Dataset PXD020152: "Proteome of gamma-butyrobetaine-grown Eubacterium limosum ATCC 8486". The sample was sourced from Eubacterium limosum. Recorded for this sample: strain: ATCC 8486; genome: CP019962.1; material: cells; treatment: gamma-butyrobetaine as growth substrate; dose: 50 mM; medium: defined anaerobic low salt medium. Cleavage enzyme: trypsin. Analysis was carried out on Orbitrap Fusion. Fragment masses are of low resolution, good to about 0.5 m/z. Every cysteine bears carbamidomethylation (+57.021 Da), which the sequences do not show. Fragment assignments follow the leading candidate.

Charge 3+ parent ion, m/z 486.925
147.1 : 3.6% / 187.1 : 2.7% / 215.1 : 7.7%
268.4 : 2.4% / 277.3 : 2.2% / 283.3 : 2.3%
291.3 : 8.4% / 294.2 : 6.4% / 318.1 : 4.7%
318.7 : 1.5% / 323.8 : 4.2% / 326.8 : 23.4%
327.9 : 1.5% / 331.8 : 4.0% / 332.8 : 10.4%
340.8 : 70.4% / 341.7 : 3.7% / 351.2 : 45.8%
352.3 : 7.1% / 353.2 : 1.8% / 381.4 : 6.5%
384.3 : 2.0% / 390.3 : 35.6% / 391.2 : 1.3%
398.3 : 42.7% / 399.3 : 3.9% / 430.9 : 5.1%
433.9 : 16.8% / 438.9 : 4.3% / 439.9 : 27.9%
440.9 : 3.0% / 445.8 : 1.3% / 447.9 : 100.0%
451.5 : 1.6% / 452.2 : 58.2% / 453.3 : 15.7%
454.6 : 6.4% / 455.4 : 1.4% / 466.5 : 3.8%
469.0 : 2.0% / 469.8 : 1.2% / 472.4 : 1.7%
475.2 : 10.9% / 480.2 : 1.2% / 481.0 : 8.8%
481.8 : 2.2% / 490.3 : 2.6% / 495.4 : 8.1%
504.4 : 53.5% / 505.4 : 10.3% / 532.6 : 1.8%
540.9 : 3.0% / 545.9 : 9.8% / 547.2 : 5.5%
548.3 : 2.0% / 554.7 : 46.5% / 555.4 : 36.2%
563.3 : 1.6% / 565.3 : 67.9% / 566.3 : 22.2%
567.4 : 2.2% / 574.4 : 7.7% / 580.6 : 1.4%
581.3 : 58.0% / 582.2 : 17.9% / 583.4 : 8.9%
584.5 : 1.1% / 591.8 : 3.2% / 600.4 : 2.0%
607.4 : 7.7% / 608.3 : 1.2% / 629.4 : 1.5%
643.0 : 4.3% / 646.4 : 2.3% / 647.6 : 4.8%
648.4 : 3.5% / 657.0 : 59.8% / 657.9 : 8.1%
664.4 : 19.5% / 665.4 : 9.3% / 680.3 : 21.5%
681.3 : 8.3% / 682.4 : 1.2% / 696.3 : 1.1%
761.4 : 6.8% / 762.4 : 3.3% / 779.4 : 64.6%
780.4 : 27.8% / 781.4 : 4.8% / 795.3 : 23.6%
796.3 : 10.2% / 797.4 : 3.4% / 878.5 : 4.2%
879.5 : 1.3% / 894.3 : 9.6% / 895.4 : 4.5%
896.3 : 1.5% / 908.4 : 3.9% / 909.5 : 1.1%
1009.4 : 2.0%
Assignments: 147.1 -> y1, 291.3 -> b6++, 294.2 -> y2, 332.8 -> y6++, 340.8 -> b7++, 351.2 -> y3, 352.3 -> y3 13C, 390.3 -> y7++, 398.3 -> b8++, 439.9 -> y8++, 447.9 -> b9++, 452.2 -> y4, 453.3 -> y4 13C, 495.4 -> b10-H2O++, 504.4 -> b10++, 545.9 -> b11-H2O++, 554.7 -> b11++, 565.3 -> y5, 566.3 -> y5 13C, 581.3 -> b6, 582.2 -> b6 13C, 646.4 -> y6-H2O, 657.0 -> b13++, 664.4 -> y6, 665.4 -> y6 13C, 680.3 -> b7, 681.3 -> b7 13C, 761.4 -> y7-H2O, 779.4 -> y7, 780.4 -> y7 13C, 795.3 -> b8, 796.3 -> b8 13C, 878.5 -> y8, 879.5 -> y8 13C, 894.3 -> b9, 895.4 -> b9 13C
Peptide matches:
1. SHGAEVVDVLTGFK (0.99)
PTMs: none | Molecular formula: C65H103N17O21 | Calculated mass: 1457.7514 Da | Share of listed intensity explained: 77% | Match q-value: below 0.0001 | Precursor neutral mass: 1457.753 Da